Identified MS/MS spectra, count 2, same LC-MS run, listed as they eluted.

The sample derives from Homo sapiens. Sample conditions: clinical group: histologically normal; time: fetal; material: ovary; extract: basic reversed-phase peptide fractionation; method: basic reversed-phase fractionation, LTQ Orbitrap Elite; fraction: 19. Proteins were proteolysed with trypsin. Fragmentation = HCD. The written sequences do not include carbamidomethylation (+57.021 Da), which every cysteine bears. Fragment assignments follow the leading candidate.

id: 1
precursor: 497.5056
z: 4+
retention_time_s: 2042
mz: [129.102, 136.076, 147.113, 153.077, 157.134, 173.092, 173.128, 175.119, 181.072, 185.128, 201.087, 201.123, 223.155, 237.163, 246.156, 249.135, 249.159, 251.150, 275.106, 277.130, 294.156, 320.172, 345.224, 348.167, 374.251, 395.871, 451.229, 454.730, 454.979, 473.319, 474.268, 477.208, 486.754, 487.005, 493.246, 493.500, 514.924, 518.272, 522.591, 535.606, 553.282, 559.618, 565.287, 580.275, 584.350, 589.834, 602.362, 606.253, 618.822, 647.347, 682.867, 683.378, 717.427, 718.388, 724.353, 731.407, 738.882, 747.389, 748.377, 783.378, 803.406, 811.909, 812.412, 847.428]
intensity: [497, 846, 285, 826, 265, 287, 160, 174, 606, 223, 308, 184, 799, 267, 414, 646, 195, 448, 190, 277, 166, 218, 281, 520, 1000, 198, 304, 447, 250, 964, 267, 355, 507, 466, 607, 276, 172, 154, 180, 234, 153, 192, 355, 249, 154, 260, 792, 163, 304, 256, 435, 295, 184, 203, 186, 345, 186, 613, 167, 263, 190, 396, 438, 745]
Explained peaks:
147.113	y1 +K
374.251	y3 +AR
473.319	y4 +V
237.163	y4 2+
602.362	y5 +E
731.407	y6 +E
589.834	y9 2+ +RKY
647.347	y10 2+ +D
682.867	y11 2+ +A
747.389	y12 2+ +E
811.909	y13 2+ +E
847.428	y14 2+ +A
565.287	y14 3+
181.072	b1 +[Carbamyl]-H
294.156	b2 +I
129.102	y1-H2O
584.350	y5-H2O
738.882	y12-NH3 2+
153.077	a1
493.246	parent-NH3 4+
157.134	IA-CO internal
173.092	AE-CO internal
185.128	IA internal
201.087	AE internal
136.076	Imm-Y
493.500	parent-NH3 4+ isotope
812.412	y13 2+ isotope
Assignment: [Carbamyl]-HIAEEADRKYEEVARK
Match confidence: very strong
Calculated monoisotopic mass: 1985.9919 Da; Backbone bonds with an ion: 12 of 15; Precursor neutral mass: 1985.993 Da

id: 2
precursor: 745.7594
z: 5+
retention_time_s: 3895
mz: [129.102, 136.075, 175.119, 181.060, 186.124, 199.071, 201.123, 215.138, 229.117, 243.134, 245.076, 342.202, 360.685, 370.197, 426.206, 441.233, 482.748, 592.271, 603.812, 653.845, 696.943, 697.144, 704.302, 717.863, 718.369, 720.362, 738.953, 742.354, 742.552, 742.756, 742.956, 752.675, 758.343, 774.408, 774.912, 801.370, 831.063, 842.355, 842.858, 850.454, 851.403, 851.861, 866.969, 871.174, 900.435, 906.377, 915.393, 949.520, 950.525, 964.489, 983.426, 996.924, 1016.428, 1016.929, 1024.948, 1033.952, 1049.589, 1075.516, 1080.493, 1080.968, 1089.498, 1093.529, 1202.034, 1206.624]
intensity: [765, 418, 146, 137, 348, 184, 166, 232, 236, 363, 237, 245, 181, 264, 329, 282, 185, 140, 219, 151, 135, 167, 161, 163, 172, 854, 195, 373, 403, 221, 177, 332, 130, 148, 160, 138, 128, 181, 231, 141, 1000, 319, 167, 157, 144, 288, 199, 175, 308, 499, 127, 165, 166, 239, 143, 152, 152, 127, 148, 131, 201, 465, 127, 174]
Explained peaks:
720.362	y7
360.685	y7 2+
851.403	y8 +M
426.206	y8 2+
964.489	y9 +I
482.748	y9 2+
1093.529	y10 +E
1206.624	y11 +I
603.812	y11 2+
717.863	y13 2+ +EV
774.408	y14 2+ +I
866.969	y16 2+ +GK
718.369	y19 3+ +EQY
696.943	y29 5+
245.076	b2 +ED
915.393	b14 2+
996.924	b15 2+ +Y
129.102	y1-H2O
186.124	y2-H2O
1075.516	y10-H2O
704.302	b11-H2O 2+
842.355	b13-H2O 2+
906.377	b14-H2O 2+
1016.428	b16-H2O 2+
1016.929	b16-NH3 2+
1080.968	b17-NH3 2+
1202.034	b19-NH3 2+
742.354	parent-NH3 5+
201.123	EV-CO internal
215.138	IE-CO internal
229.117	EV internal
243.134	IE internal
342.202	IEV internal
136.075	Imm-Y
697.144	y29 5+ isotope
742.552	parent-NH3 5+ isotope
742.756	parent-NH3 5+ 2nd isotope
742.956	parent-NH3 5+ 3rd isotope
774.912	y14 2+ isotope
842.858	b13-H2O 2+ isotope
Assignment: EDTEEHHLRDYFEQYGKIEVIEIMTDRGSGK
Match confidence: strong
Calculated monoisotopic mass: 3723.7475 Da; Backbone bonds with an ion: 11 of 30; Precursor neutral mass: 3723.761 Da